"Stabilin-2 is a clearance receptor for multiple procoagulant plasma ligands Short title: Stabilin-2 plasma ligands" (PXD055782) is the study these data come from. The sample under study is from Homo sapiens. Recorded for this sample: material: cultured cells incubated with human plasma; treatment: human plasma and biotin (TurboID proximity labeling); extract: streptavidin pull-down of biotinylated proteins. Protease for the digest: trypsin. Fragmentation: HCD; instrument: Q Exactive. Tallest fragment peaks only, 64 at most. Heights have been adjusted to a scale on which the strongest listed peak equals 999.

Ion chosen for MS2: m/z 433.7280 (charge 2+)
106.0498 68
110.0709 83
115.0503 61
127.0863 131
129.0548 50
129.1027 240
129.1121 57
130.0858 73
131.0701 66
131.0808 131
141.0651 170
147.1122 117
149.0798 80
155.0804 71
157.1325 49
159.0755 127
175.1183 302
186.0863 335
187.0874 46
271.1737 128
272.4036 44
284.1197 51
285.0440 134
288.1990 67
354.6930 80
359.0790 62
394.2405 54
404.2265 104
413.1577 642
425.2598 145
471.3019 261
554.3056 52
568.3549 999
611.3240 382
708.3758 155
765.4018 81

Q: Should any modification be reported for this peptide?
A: Modifications to report: none.

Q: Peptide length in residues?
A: Length: 8 residues.

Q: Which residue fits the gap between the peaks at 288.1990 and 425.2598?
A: Observed 137.0608, residue mass 137.0589, matched to histidine (H).

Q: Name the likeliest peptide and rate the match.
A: TGPGEHLR
Estimated confidence: confident
Not ruled out: nothing close

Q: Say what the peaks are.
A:
* 110.0709 = imm. H
* 129.1121 = imm. R
* 131.0808 = a2
* 141.0651 = b2-H2O
* 159.0755 = b2
* 175.1183 = y1
* 271.1737 = y2-NH3
* 288.1990 = y2
* 354.6930 = y6++
* 425.2598 = y3
* 554.3056 = y4
* 611.3240 = y5
* 708.3758 = y6
* 765.4018 = y7